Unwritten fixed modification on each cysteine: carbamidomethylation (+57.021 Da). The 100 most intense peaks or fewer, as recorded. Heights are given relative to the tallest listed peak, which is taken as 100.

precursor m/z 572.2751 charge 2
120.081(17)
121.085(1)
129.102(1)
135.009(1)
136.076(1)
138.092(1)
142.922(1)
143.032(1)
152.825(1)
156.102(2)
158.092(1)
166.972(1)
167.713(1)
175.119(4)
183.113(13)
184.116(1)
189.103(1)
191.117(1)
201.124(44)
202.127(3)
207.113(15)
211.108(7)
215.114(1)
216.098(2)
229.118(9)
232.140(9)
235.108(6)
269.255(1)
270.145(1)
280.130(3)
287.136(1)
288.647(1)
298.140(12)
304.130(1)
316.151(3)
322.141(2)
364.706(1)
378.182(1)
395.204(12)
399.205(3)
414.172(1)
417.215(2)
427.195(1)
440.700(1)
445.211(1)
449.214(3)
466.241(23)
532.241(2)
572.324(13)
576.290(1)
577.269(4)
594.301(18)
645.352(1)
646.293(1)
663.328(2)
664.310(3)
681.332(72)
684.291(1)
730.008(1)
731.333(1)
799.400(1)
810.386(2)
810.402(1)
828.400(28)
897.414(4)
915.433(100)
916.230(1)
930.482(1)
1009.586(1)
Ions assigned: 175.12 [y1], 232.14 [y2], 395.20 [y3], 466.24 [y4], 594.30 [y5], 681.33 [y6], 828.40 [y7], 915.43 [y8], 229.12 [b2], 316.15 [b3], 158.09 [y1-NH3], 215.11 [y2-NH3], 378.18 [y3-NH3], 449.21 [y4-NH3], 577.27 [y5-NH3], 663.33 [y6-H2O], 664.31 [y6-NH3], 810.39 [y7-H2O], 897.41 [y8-H2O], 211.11 [b2-H2O], 298.14 [b3-H2O], 445.21 [b4-H2O], 532.24 [b5-H2O], 731.33 [b7-H2O], 201.12 [a2], 207.11 [int(SF-CO)], 216.10 [int(SQ)], 235.11 [int(SF)], 287.14 [int(SQA)], 304.13 [int(SFS-H2O)], 322.14 [int(SFS)], 120.08 [F immonium], 136.08 [Y immonium], 121.09 [F immonium 13C], 202.13 [a2 13C]
ID: EVSFSQAYGR (very strong)
Molecular formula: C50H74N14O17
Calculated monoisotopic mass: 1142.5356 Da
Bond coverage: 8 of 9
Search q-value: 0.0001
Neutral mass: 1142.536 Da
Order not fixed by the main ion series: E1-V2

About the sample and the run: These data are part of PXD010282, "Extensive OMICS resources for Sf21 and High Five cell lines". The study's record names Spodoptera frugiperda and Trichoplusia ni. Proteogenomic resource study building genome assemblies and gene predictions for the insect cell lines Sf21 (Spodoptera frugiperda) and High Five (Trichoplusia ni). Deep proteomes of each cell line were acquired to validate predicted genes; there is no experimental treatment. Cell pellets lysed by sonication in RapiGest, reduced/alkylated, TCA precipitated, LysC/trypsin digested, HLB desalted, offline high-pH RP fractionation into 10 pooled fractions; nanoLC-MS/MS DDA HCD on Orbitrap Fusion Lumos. Experimental condition: strain: High Five; material: cells; extract: tryptic peptides, high pH reversed-phase prefractionated; method: MaxQuant Andromeda peak list, HCD FTMS. Digest: trypsin. Fragment m/z values are singly charged equivalents where a charge could be assigned, and as recorded otherwise.